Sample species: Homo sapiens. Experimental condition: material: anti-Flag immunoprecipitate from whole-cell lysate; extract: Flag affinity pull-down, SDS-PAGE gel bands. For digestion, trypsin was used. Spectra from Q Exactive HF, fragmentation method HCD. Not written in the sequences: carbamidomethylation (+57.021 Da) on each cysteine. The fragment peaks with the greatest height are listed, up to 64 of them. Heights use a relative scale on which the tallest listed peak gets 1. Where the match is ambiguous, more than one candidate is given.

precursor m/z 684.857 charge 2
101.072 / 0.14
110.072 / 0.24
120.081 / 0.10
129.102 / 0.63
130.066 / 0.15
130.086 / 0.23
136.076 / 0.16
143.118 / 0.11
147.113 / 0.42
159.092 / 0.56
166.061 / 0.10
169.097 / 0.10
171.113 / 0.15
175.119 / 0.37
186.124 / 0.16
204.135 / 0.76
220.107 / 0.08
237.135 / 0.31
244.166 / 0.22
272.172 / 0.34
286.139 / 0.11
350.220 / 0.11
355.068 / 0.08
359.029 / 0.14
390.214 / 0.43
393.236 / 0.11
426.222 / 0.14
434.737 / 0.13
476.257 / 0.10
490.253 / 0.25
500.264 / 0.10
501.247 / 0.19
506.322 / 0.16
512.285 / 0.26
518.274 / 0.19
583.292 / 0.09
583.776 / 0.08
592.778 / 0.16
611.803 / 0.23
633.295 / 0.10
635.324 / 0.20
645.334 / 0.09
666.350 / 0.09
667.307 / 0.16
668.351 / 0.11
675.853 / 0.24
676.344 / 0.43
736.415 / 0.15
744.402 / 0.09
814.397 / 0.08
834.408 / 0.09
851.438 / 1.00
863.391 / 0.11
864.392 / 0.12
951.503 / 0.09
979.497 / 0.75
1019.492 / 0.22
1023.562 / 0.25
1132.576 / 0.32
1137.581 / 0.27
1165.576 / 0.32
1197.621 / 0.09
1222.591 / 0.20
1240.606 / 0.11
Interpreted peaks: [(147.113, "y1 +K"), (204.135, "y2 +G"), (390.214, "y3 +W"), (518.274, "y4 +Q"), (633.295, "y5 +D"), (863.391, "y7 +TE"), (393.236, "b3 +RVH"), (506.322, "b4 +L"), (736.415, "b6 +TE"), (851.438, "b7 +D"), (426.222, "b7(2+)"), (979.497, "b8 +Q"), (490.253, "b8(2+)"), (1165.576, "b9 +W"), (583.292, "b9(2+)"), (1222.591, "b10 +G"), (611.803, "b10(2+)"), (129.102, "y1-H2O"), (130.086, "y1-NH3"), (186.124, "y2-H2O"), (500.264, "y4-H2O"), (501.247, "y4-NH3"), (834.408, "b7-NH3"), (951.503, "a8"), (1137.581, "a9"), (675.853, "parent-H2O(2+)"), (676.344, "parent-NH3(2+)"), (237.135, "internal VH"), (350.220, "internal VHL"), (101.072, "immonium Q"), (110.072, "immonium H"), (159.092, "immonium W"), (864.392, "y7 isotope")]
Proposed sequence: RVHLTEDQWGK (0.99)
Elemental formula: C60H93N19O18; Calculated monoisotopic mass: 1367.6946 Da; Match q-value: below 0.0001; Source protein: E3 ubiquitin-protein ligase TRIM9 (TRIM9, Q9C026); Residues: 392-402; Neutral mass: 1367.699 Da; Order not fixed by the main ion series: R1-H3, T5-E6